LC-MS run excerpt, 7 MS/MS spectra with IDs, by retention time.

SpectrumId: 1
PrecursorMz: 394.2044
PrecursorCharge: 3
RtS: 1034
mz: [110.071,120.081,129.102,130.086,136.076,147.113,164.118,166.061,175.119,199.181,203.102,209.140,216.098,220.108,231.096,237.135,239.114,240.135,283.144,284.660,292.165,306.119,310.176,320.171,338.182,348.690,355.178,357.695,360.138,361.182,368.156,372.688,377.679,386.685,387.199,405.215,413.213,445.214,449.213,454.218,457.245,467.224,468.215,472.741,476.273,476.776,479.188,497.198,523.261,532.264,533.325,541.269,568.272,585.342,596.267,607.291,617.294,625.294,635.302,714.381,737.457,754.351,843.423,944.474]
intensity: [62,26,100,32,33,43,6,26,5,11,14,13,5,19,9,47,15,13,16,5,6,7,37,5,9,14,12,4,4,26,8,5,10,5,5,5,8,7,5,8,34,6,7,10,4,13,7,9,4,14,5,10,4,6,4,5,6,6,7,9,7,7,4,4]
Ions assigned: immonium H 110.071, immonium F 120.081, y1-18 129.102, y1-17 130.086, immonium Y 136.076, y1 147.113, int. TE-28 203.102, a2 209.140, int. TE 231.096, b2 237.135, int. HT 239.114, y4-17^2 284.660, y2-18 292.165, y2 310.176, b3-18 320.171, b3 338.182, y5-18^2 348.690, y5^2 357.695, int. TEE 360.138, y8^3 361.182, int. HTE 368.156, int. EKF-18 387.199, int. EKF 405.215, y6-18^2 413.213, b4-18 449.213, y3 457.245, b4 467.224, y7^2 472.741, int. HTEE 497.198, y8-18^2 532.264, y8^2 541.269, a5 568.272, y4 585.342, b5 596.267, y5 714.381, y6 843.423, y7 944.474
Top candidate: VHTEEKFYK
Probability correct: 99%
Close rivals: none in contention

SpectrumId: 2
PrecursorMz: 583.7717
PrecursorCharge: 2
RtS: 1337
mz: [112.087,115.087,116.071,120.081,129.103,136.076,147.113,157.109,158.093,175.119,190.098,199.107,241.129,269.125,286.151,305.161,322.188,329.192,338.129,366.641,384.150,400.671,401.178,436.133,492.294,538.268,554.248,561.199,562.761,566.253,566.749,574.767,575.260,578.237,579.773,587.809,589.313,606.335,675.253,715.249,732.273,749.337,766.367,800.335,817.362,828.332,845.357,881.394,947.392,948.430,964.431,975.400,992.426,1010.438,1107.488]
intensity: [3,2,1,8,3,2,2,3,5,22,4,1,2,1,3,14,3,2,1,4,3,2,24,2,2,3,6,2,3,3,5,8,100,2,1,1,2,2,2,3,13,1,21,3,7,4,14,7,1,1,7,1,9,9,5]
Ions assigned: immonium R-17 112.087, immonium F 120.081, y1-18 157.109, y1-17 158.093, y1 175.119, b2-17 269.125, b2 286.151, y2-17 305.161, y2 322.188, b5^2 338.129, b6^2 366.641, b3-17 384.150, b3 401.178, y4 492.294, precursor-18^2 574.767, precursor-17^2 575.260, y5-17 589.313, y5 606.335, b5 675.253, b6-17 715.249, b6 732.273, y6-17 749.337, y6 766.367, a7 817.362, b7-17 828.332, b7 845.357, y7 881.394, a8 964.431, b8-17 975.400, b8 992.426, y8 1010.438
Top candidate: REDC[+57.0215]NGIFR
Probability correct: 99%
Close rivals: none in contention

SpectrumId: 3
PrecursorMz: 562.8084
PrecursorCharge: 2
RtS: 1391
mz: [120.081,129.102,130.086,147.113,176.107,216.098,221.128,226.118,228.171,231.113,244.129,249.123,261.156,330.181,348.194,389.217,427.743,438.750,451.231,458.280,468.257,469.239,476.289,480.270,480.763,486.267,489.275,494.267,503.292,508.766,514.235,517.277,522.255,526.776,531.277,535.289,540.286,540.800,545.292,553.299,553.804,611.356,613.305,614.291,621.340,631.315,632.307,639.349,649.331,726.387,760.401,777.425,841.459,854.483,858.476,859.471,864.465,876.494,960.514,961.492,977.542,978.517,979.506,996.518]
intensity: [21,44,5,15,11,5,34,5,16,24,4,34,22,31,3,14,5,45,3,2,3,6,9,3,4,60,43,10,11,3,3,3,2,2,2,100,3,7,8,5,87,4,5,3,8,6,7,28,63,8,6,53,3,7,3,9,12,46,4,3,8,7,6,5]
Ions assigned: immonium F 120.081, y1-18 129.102, y1-17 130.086, y1 147.113, a2 221.128, int. PQ 226.118, int. VK 228.171, b2-18 231.113, y2-17 244.129, b2 249.123, y2 261.156, b3-18 330.181, b3 348.194, y3 389.217, y7^2 438.750, b4-18 458.280, y4-18 468.257, y4-17 469.239, b4 476.289, y8-18^2 480.270, y8-17^2 480.763, y4 486.267, y8^2 489.275, int. KYPQ 517.277, precursor-18^2 553.804, a5 611.356, b5-18 621.340, y5-17 632.307, b5 639.349, y5 649.331, y6-17 760.401, y6 777.425, y7-17 859.471, b7 864.465, y7 876.494, y8-17 960.514, y8 977.542
Top candidate: FTVKYPQNK
Probability correct: 99%
Close rivals: none in contention

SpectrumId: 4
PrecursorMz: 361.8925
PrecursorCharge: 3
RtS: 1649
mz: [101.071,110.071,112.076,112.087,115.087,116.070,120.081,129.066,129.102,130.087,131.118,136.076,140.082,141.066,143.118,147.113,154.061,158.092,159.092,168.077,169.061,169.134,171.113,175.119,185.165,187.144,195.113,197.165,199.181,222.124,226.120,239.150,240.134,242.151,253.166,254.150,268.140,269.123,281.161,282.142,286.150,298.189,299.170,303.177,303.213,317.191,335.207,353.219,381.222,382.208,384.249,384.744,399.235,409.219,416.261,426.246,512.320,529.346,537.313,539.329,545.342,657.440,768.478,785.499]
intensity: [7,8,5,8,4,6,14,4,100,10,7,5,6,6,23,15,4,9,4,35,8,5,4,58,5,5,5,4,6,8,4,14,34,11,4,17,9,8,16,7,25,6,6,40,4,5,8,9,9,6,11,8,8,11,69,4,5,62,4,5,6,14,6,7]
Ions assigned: a1 101.071, immonium R-17 112.087, int. GI-28 143.118, a2 158.092, b2-18 168.077, b2-17 169.061, int. GI 171.113, y1 175.119, int. IQ 242.151, b3-18 281.161, b3-17 282.142, y2-17 286.150, b3 299.170, y2 303.177, y6-17^2 384.744, y3-17 399.235, b4-18 409.219, y3 416.261, y4-17 512.320, y4 529.346, b5-18 537.313, y5 657.440, y6-17 768.478, y6 785.499
Top candidate: QGIQKLLQR
Probability correct: 99%
Close rivals: none in contention

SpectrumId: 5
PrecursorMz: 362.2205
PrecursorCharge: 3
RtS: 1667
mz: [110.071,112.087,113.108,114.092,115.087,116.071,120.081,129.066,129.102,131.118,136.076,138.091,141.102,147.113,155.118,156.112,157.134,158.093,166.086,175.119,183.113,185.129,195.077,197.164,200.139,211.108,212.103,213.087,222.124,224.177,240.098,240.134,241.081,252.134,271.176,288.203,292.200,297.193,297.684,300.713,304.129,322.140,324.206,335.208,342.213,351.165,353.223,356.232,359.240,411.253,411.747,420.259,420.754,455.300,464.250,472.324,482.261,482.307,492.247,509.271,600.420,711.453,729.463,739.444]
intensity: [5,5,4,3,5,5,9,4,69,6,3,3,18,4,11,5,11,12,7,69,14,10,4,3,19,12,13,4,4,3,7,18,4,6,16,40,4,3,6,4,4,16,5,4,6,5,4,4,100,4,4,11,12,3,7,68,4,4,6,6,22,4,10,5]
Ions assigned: immonium R-17 112.087, int. LA-28 157.134, y1-17 158.093, y1 175.119, int. LA 185.129, a2 200.139, b2-17 211.108, y2-17 271.176, y2 288.203, y5-17^2 292.200, y5^2 300.713, y8^3 324.206, y3-17 342.213, y6-18^2 356.232, y3 359.240, y7-18^2 420.259, y7-17^2 420.754, y4-17 455.300, y4 472.324, y5 600.420, y6-18 711.453, y6 729.463
Top candidate: NLQEKLALR
Probability correct: 99%
Close rivals: none in contention

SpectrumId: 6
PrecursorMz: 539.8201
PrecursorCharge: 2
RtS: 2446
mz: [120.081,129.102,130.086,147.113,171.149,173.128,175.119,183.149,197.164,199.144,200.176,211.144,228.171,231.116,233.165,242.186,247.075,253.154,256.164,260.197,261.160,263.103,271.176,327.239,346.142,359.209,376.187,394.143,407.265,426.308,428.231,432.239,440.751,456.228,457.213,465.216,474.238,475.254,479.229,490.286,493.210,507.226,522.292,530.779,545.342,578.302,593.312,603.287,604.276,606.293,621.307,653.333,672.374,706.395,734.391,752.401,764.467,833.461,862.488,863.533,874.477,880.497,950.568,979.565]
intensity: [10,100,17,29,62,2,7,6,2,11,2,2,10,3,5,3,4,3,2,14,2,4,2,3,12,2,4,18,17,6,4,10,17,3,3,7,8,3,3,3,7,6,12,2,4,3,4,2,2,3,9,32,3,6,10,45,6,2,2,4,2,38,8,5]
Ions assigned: immonium F 120.081, y1-18 129.102, y1-17 130.086, y1 147.113, a2 171.149, b2 199.144, int. VK-28 200.176, int. VK 228.171, int. VM 231.116, int. FL-28 233.165, y2-18 242.186, int. MD 247.075, y2 260.197, int. FL 261.160, int. DF 263.103, b3 327.239, int. VMD 346.142, int. KVM 359.209, int. DFL 376.187, int. MDF 394.143, y3 407.265, b4 426.308, y7-17^2 432.239, y7^2 440.751, int. KVMD 474.238, y8^2 490.286, int. VMDF 493.210, int. MDFL 507.226, y4 522.292, y5 653.333, b6 672.374, y6-18 734.391, y6 752.401, y7-18 862.488, y7 880.497, y8 979.565
Top candidate: VVKVMDFLK
Probability correct: 99%
Close rivals: none in contention

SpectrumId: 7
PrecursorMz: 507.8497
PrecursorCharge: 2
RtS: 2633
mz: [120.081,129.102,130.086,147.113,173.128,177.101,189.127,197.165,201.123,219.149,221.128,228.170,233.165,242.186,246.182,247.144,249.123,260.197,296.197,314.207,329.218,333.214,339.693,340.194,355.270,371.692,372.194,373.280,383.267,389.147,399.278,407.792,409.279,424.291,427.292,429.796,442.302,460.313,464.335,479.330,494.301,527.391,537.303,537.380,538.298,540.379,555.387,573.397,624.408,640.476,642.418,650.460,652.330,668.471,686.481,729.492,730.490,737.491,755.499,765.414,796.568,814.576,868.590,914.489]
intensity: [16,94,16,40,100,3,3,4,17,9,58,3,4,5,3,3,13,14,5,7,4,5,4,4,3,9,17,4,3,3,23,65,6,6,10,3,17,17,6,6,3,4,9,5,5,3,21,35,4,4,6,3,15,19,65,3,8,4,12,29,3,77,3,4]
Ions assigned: y1-18 129.102, y1-17 130.086, y1 147.113, a2 173.128, b2 201.123, y2-18 242.186, y2 260.197, int. LLS-18 296.197, int. LLS 314.207, b3 329.218, y3-18 355.270, y3 373.280, y7-17^2 399.278, y7^2 407.792, b4-18 424.291, int. LLSL 427.292, b4 442.302, y4 460.313, y8^2 464.335, a5 527.391, b5-18 537.380, b5 555.387, y5 573.397, b6-18 624.408, b6 642.418, y6-18 668.471, y6 686.481, b7-18 737.491, b7 755.499, y7-18 796.568, y7 814.576, b8 868.590
Top candidate: SIKLLSLIK
Probability correct: 99%
Close rivals: none in contention

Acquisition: Recorded for this sample: run type: standard. Dissociation method: HCD. Material: synthetic peptides.